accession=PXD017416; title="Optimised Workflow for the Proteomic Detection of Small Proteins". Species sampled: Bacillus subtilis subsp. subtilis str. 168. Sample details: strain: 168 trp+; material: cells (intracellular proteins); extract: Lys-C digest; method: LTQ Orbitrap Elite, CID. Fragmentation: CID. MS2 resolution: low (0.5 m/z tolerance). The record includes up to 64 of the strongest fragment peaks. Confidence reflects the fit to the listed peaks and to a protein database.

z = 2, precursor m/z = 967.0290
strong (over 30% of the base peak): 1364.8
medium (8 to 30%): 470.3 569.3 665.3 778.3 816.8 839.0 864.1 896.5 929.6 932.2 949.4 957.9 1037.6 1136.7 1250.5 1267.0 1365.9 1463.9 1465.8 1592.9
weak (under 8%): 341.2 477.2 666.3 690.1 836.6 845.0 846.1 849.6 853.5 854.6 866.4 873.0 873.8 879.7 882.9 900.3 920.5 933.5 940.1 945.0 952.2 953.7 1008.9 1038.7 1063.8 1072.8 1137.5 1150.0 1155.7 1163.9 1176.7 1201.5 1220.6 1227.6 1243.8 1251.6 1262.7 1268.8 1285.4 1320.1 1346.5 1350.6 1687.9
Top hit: NLIEVPMVGTTIPHEIIG
Estimated confidence: confident
Chemical formula: C87H145N21O26S
Monoisotopic mass: 1932.0390 Da
Mass error: +2.3 ppm
Matched intensity: 52%
Bonds covered: 11 of 17
Precursor neutral mass: 1932.043 Da
Order taken from the database: N1-L2, P6-M7, P13-I16
Assignments: 341.2 b3, 470.3 b4, 569.3 b5, 665.3 y6, 666.3 y6 13C, 778.3 y7, 853.5 y16(2+), 864.1 b16-18(2+), 873.0 b16(2+), 896.5 b8, 929.6 b17(2+), 953.7 b9, 957.9 precursor-18(2+), 1037.6 y10, 1038.7 y10 13C, 1136.7 y11, 1155.7 b11, 1268.8 b12, 1364.8 y13, 1463.9 y14, 1592.9 y15, 1687.9 y16-18